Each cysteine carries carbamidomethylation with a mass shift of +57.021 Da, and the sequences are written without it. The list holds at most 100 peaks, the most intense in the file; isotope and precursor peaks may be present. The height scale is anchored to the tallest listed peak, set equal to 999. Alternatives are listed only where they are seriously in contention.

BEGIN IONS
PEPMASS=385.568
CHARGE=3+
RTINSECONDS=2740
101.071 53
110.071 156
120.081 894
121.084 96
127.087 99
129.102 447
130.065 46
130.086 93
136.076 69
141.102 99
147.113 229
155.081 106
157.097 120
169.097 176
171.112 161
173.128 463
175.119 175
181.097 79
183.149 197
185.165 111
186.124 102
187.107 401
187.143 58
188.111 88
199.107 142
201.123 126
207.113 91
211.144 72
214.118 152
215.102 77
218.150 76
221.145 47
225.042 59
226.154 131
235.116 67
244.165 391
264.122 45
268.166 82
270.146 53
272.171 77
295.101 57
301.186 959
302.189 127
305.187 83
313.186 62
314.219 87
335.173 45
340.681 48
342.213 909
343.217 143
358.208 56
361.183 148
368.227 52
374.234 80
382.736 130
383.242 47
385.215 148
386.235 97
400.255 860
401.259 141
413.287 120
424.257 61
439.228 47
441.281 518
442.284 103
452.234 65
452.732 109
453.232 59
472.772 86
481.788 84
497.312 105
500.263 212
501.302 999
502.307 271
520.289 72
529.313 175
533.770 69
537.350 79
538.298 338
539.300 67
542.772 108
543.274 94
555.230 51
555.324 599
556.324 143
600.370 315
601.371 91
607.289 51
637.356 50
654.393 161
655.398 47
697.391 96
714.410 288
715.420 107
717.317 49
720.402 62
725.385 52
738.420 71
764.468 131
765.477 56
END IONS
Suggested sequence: KGGVVNVTVGPK [very high]
PTMs: none
Theoretical neutral mass: 1153.6819 Da
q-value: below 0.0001
Neutral mass: 1153.682 Da
Order not shown by the fragments: K1-G2, G3-V4
Peak annotations: 147.113 [y1], 244.165 [y2], 301.186 [y3], 400.255 [y4], 501.302 [y5], 600.370 [y6], 714.410 [y7], 186.124 [b2], 342.213 [b4], 441.281 [b5], 221.145 [b5++], 555.324 [b6], 654.393 [b7], 129.102 [y1-H2O], 130.086 [y1-NH3], 226.154 [y2-H2O], 697.391 [y7-NH3], 169.097 [b2-NH3], 424.257 [b5-NH3], 538.298 [b6-NH3], 738.420 [b8-NH3], 314.219 [a4], 413.287 [a5], 127.087 [int. GP-CO], 155.081 [int. GP], 157.097 [int. GV], 173.128 [int. VT-CO], 201.123 [int. VT], 214.118 [int. VN], 313.186 [int. VVN], 302.189 [y3 isotope], 343.217 [b4 isotope], 401.259 [y4 isotope], 442.284 [b5 isotope], 502.307 [y5 isotope], 539.300 [b6-NH3 isotope], 556.324 [b6 isotope], 601.371 [y6 isotope], 655.398 [b7 isotope]

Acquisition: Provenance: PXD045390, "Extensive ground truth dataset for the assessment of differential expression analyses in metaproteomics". Peptides were produced with trypsin as the protease. Fragmentation was carried out by HCD, with Orbitrap Exploris 480 as the instrument.